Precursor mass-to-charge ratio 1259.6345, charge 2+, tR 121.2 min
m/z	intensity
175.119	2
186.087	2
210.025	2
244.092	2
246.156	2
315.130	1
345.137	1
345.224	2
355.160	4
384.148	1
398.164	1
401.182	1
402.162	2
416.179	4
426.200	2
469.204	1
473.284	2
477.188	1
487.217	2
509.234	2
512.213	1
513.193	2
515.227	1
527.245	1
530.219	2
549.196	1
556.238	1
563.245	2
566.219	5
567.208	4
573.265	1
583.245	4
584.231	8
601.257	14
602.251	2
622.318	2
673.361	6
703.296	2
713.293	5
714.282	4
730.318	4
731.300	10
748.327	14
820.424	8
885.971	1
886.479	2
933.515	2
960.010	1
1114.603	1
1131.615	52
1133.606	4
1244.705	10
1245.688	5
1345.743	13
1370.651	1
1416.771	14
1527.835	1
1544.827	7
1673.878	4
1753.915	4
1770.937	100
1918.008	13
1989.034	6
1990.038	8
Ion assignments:
1770.937	y16
1131.615	y10
748.327	b7
1416.771	y13
601.257	b6
1345.743	y12
1918.008	y17
1244.705	y11
731.300	b7-NH3
1990.038	y18+i
820.424	y7
584.231	b6-NH3
1544.827	y14
673.361	y6
1989.034	y18
1753.915	y16-NH3
416.179	internal ATDQ
355.160	internal PEQ
730.318	b7-H2O
583.245	b6-H2O
1673.878	y15
933.515	y8
530.219	b5
513.193	b5-NH3
175.119	y1
402.162	b4
426.200	internal PEQA
244.092	internal DQ
246.156	y2
886.479	y16(2+)+i
473.284	y4
186.087	b2
345.224	y3
345.137	internal TDQ
527.245	internal PEQAT
315.130	internal DQA
573.265	a6
512.213	b5-H2O
885.971	y16(2+)
384.148	b4-H2O
Best hit: NATDQAFPEQATLPTLFAEQVAR
Match probability: 99%
Modified residues: none
Molecular formula: C111H172N30O37
Backbone bonds with an ion: 18 of 22
Species: Pseudomonas aeruginosa
Measured neutral mass: 2517.254 Da
Residues whose order the peaks leave open: N1-A2, T3-D4, P14-T15, A18-E19

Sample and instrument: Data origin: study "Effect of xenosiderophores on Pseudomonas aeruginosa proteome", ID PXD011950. Organism of origin: Pseudomonas aeruginosa PAO1. Conditions of this sample: strain: PAO1; material: cell lysate; medium: iron-starvation medium. The proteins were cleaved with trypsin. Data acquired on Q Exactive.